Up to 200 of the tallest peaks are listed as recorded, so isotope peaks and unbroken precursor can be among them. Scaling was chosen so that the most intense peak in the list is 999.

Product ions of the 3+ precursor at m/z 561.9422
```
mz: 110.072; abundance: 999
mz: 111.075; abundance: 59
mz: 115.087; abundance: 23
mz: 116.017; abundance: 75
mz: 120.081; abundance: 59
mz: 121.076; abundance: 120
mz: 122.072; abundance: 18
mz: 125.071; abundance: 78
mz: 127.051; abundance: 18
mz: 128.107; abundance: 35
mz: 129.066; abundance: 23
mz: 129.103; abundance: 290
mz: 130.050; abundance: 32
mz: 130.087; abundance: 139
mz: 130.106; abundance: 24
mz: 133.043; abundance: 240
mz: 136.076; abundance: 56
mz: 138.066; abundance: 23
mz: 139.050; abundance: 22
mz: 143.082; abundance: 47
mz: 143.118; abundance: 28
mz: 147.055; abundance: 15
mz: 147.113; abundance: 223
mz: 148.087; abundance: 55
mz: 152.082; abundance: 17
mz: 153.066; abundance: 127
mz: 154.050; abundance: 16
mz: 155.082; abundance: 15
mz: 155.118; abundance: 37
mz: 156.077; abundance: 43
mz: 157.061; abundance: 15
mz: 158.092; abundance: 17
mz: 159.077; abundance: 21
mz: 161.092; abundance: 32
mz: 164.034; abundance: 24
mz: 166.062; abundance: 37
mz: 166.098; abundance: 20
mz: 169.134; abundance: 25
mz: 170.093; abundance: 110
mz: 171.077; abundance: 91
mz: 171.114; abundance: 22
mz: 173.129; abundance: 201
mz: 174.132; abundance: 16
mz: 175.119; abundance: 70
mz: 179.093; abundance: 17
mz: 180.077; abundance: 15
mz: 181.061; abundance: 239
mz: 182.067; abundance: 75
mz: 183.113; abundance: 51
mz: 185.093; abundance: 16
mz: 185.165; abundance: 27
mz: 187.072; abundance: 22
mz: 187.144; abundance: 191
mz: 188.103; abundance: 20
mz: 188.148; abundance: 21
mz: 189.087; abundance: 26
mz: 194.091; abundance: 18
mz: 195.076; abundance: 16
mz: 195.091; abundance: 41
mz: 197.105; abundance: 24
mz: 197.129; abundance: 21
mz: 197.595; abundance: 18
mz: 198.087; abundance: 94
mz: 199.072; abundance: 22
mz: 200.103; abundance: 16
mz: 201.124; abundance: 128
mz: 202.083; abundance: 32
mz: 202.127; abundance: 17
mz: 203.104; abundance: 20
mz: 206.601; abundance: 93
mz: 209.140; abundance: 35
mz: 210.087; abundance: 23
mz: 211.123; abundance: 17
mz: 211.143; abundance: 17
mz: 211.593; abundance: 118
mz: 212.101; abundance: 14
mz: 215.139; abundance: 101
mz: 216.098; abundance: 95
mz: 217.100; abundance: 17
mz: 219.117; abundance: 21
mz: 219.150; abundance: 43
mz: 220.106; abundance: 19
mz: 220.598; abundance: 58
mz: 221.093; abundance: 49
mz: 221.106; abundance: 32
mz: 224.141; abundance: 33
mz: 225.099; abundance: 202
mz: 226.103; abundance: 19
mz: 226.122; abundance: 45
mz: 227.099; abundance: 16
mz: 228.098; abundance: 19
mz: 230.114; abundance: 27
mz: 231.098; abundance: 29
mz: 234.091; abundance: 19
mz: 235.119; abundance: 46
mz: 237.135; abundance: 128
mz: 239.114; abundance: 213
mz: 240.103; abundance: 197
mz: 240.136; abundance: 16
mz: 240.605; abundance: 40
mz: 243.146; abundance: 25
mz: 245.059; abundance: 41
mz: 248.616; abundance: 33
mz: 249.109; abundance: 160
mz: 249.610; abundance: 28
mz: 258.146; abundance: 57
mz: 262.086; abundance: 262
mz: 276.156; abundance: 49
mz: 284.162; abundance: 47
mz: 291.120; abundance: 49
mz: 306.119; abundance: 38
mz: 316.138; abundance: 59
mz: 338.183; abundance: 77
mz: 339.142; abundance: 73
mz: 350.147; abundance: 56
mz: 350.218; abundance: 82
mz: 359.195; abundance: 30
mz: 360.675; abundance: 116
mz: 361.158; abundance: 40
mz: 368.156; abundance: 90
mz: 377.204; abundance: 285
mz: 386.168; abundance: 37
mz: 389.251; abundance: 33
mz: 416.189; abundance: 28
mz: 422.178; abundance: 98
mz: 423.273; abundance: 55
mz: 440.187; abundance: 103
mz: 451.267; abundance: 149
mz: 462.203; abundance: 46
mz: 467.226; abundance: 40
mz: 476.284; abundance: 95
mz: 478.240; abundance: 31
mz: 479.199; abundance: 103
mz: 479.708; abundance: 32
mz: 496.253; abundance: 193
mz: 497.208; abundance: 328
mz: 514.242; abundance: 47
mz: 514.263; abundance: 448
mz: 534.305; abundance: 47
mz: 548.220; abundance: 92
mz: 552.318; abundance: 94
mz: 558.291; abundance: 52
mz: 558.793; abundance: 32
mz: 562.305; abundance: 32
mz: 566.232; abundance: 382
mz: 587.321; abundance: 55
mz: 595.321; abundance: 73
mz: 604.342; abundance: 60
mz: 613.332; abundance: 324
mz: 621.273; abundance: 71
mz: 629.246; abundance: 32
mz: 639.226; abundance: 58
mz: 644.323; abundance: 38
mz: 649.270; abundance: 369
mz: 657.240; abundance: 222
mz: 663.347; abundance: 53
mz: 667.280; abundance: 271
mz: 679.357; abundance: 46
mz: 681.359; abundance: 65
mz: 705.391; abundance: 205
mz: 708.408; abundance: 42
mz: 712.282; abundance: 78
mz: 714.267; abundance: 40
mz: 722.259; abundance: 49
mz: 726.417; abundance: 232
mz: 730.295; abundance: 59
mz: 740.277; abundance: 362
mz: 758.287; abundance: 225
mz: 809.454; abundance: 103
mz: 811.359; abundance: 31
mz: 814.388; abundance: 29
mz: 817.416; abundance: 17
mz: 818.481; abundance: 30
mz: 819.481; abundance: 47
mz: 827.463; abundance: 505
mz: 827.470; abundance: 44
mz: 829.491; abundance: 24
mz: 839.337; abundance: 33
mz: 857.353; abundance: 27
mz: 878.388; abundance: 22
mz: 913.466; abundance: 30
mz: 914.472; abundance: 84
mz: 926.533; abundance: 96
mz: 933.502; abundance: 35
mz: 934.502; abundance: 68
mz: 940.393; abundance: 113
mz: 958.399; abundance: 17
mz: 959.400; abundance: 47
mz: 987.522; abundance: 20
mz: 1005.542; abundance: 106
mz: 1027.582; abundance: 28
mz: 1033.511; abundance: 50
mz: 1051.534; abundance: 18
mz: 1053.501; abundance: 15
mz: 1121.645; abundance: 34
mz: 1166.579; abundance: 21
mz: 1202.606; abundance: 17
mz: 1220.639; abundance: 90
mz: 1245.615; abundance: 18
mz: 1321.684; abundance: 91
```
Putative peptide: HSNTGC(cam)TVTLVHTEK
Estimated probability: 0.99
PTMs: carbamidomethylation on C6; Bond coverage: 13 of 14; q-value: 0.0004; Precursor neutral mass: 1682.805 Da
Explained peaks: 110.072 = imm(H), 111.075 = imm(H) isotope, 129.103 = y1-H2O, 130.087 = y1-NH3, 130.106 = y1-H2O isotope, 133.043 = imm(C(cam)), 147.113 = y1, 159.077 = internal-TG, 173.129 = internal-TV-CO, 174.132 = internal-TV-CO isotope, 183.113 = internal-TV-H2O, 187.144 = internal-TL-CO, 188.103 = internal-NT-CO, 188.148 = internal-TL-CO isotope, 197.105 = a2, 197.129 = internal-TL-H2O, 198.087 = internal-NT-H2O, 201.124 = internal-TV, 202.083 = internal-SN, 202.127 = internal-TV isotope, 203.104 = internal-TE-CO, 209.140 = internal-VH-CO, 211.593 = b4-H2O²⁺, 215.139 = internal-TL, 216.098 = internal-NT, 217.100 = internal-NT isotope, 220.598 = b4²⁺, 225.099 = b2, 226.103 = b2 isotope, 231.098 = internal-TE, 234.091 = internal-C(cam)T-CO, 237.135 = internal-VH, 239.114 = internal-HT, 240.103 = b5-H2O²⁺, 240.605 = b5-H2O²⁺ isotope, 249.109 = b5²⁺, 249.610 = b5²⁺ isotope, 258.146 = y2-H2O, 262.086 = internal-C(cam)T, 276.156 = y2, 338.183 = internal-VHT, 339.142 = b3, 350.147 = internal-HTE-H2O, 350.218 = internal-LVH, 359.195 = y3-H2O, 361.158 = internal-C(cam)TV, 368.156 = internal-HTE, 377.204 = y3, 422.178 = b4-H2O, 440.187 = b4, 451.267 = internal-TLVH, 462.203 = internal-C(cam)TVT, 467.226 = internal-VHTE, 479.199 = b5-H2O, 479.708 = b9²⁺, 496.253 = y4-H2O, 497.208 = b5, 514.263 = y4, 595.321 = y5-H2O, 613.332 = y5, 629.246 = a6, 639.226 = b6-H2O, 657.240 = b6, 708.408 = y6-H2O, 726.417 = y6, 730.295 = a7, 740.277 = b7-H2O, 758.287 = b7, 809.454 = y7-H2O, 827.463 = y7, 857.353 = b8, 926.533 = y8, 940.393 = b9-H2O, 958.399 = b9, 1027.582 = y9

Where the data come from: Species in the dataset: Spodoptera frugiperda and Trichoplusia ni. Sample details: strain: Sf21; material: cells; extract: tryptic peptides, high pH reversed-phase prefractionated; method: MaxQuant Andromeda peak list, HCD FTMS. Protein cleavage by trypsin. Fragment peaks have been charge-reduced to 1+ wherever their charge could be determined.